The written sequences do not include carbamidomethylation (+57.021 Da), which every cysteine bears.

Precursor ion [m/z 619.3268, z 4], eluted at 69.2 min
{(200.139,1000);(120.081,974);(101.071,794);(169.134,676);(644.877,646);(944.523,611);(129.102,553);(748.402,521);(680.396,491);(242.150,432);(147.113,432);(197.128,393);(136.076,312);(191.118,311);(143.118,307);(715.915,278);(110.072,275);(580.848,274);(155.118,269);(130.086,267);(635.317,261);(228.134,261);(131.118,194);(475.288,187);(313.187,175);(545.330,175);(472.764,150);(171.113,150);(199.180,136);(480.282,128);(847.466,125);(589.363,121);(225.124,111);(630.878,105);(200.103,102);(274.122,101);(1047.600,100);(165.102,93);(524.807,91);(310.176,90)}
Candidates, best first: no confident match

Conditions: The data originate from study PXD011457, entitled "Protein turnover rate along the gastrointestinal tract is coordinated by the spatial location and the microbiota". Sample species: Mus musculus. Conditions of this sample: fraction: SAX fraction pH 3. Digestion of the proteins employed trypsin. The experiment used HCD for fragmentation.